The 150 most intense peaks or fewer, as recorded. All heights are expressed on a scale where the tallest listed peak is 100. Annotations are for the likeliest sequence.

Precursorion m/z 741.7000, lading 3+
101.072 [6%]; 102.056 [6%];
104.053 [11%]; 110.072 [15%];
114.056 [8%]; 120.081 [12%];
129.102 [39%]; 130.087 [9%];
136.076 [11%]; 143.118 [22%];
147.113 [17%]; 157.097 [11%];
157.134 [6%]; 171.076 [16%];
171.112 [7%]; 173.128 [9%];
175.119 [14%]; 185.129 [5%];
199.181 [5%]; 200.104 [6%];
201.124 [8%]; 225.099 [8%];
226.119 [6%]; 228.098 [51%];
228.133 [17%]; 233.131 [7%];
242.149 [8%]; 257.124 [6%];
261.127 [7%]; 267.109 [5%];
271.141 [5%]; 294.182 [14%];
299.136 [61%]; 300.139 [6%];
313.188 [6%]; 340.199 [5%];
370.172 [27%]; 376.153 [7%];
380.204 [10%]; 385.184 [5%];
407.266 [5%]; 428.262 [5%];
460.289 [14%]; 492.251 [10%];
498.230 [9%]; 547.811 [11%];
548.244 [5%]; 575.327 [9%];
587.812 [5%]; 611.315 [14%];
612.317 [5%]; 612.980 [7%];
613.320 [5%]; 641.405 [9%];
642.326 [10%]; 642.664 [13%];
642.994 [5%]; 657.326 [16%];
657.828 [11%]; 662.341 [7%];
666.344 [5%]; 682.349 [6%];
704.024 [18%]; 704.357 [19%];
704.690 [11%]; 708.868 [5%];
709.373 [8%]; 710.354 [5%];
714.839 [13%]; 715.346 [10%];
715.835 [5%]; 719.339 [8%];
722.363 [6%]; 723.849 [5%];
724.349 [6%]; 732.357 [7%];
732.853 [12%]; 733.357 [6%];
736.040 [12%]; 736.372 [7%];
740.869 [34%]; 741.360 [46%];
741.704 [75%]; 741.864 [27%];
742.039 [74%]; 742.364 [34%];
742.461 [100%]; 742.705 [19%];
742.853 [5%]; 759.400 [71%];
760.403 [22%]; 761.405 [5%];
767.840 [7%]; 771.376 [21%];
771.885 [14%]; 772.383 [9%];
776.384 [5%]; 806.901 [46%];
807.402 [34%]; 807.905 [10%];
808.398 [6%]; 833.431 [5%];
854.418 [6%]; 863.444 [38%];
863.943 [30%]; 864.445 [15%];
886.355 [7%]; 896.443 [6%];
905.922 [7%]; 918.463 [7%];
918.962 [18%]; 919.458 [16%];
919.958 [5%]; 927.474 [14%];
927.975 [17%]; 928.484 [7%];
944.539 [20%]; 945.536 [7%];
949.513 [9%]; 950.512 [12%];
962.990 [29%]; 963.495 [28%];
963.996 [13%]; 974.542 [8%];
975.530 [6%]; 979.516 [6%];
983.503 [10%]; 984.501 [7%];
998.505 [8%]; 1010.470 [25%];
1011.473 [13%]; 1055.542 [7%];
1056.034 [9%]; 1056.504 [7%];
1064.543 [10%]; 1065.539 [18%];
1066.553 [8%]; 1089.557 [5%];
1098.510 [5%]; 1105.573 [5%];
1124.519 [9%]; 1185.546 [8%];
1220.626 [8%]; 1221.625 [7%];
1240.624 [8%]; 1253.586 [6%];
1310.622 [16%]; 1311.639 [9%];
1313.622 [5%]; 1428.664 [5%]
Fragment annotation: 101.072 is immonium Q | 110.072 is immonium H | 114.056 is b1 | 157.134 is int. LA-CO | 171.076 is b2 | 175.119 is y1 | 185.129 is int. LA | 200.104 is a3 | 225.099 is int. SH | 228.098 is b3 | 242.149 is int. QL | 257.124 is int. GGAA | 271.141 is a4 | 299.136 is b4 | 300.139 is b4 isotope | 313.188 is int. AQL | 370.172 is b5 | 380.204 is y7²⁺ | 460.289 is y4 | 492.251 is y9²⁺ | 498.230 is b6 | 611.315 is b7 | 612.317 is b7 isotope | 657.326 is y12²⁺ | 657.828 is y12²⁺ isotope | 662.341 is y6 | 682.349 is b8 | 704.024 is y21³⁺ | 704.357 is y21³⁺ isotope | 704.690 is y21³⁺ 2nd isotope | 714.839 is y13²⁺ | 715.346 is y13²⁺ isotope | 723.849 is b15-H2O²⁺ | 724.349 is b15-NH3²⁺ | 732.853 is b15²⁺ | 733.357 is b15²⁺ isotope | 736.040 is precursor-NH3³⁺ | 736.372 is precursor-NH3³⁺ isotope | 741.704 is precursor³⁺ | 742.039 is precursor³⁺ isotope | 759.400 is y7 | 760.403 is y7 isotope | 761.405 is y7 2nd isotope | 771.376 is y14²⁺ | 806.901 is y15²⁺ | 807.402 is y15²⁺ isotope | 807.905 is y15²⁺ 2nd isotope | 863.444 is y16²⁺ | 863.943 is y16²⁺ isotope | 864.445 is y16²⁺ 2nd isotope | 896.443 is y8 | 918.463 is y17-H2O²⁺ | 918.962 is y17-NH3²⁺ | 919.458 is y17-NH3²⁺ isotope | 919.958 is y17-NH3²⁺ 2nd isotope | 927.474 is y17²⁺ | 927.975 is y17²⁺ isotope | 928.484 is y17²⁺ 2nd isotope | 962.990 is y18²⁺ | 963.495 is y18²⁺ isotope | 963.996 is y18²⁺ 2nd isotope | 983.503 is y9 | 984.501 is y9 isotope | 998.505 is y19²⁺ | 1055.542 is y21²⁺ | 1098.510 is y10 | 1185.546 is y11 | 1240.624 is b13 | 1310.622 is b14-NH3 | 1313.622 is y12 | 1428.664 is y13
Peptide call: [Acetyl]-AGGAAQLALDKSDSHPSDALTR
Conf.: 90%
Formula: C92H151N29O35
Error: -6.5 ppm
Matched intensity: 56%
Source protein: Very long-chain specific acyl-CoA dehydrogenase, mitochondrial (ACADVL, P49748)
Location: 41-62
Organism: Homo sapiens
Neutral mass: 2222.078 Da
Order not fixed by the main ion series: S17-D18, A19-T21

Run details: Sample from Homo sapiens. Sample details: strain: HCC1937; material: cells; extract: HLA class I bound peptides (immunoprecipitation); method: Q Exactive. For these spectra the fragmentation method was HCD.